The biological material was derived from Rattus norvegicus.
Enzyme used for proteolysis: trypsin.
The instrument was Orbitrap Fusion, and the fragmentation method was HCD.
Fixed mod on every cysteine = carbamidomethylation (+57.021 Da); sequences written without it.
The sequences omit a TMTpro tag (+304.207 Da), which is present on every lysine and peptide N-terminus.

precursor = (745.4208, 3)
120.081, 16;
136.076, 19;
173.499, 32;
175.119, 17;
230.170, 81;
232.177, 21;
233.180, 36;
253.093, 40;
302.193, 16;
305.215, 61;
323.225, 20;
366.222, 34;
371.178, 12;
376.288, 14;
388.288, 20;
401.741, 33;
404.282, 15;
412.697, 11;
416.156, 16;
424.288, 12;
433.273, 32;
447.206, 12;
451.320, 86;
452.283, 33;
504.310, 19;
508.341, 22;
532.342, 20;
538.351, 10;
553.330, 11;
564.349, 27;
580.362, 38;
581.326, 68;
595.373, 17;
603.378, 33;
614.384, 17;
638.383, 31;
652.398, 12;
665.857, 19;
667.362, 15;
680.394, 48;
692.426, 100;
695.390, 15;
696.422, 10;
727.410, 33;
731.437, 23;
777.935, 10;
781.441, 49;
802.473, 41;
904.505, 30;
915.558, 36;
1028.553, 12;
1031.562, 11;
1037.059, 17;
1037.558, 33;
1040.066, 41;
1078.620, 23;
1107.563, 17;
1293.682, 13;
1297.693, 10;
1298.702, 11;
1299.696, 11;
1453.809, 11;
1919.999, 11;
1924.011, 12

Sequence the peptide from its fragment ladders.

The precursor sits at m/z 745.4208 with charge 3+, so the neutral mass is 2233.241 Da.

y series, reading in from the C-terminus, initial value water plus a proton (19.018):
y1 451.320: +432.302 = K(+304.21)
y2 580.362: +129.042 = E
y3 695.390: +115.028 = D
y? 1453.809: +758.419 = an open gap
Delta (MH+ - last y): 780.44 = an open gap

b ladder as read from the N-terminus, with a proton (1.007) as the base:
b1 452.283: +451.276 = F with the terminal +304.21
b2 581.326: +129.043 = E
b3 680.394: +99.068 = V
b4 781.441: +101.047 = T
b? 1107.563: +326.122 = possibly Y + Y

Across the two ladders, b 1107.563 to the complement of y 695.390: 432.30 = K(+304.21)

That gives FEVT(326.122 Da)KDEK; these steps do not settle the rest.

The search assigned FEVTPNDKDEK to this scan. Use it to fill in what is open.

PND accounts for the 326.122 gap (calc. 326.123).
Peptide mass: 2233.241 Da (calculated).

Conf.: 0.99
Fragment matches: immonium F 120.08, cleaved tag 305.22, a1 424.29, y1 451.32, b1 452.28, a2 553.33, y4++ 564.35, y2 580.36, b2 581.33, a3 652.40, b3 680.39, y3 695.39, y7++ 727.41, y8++ 777.94, b4 781.44, b7 1107.56, y7 1453.81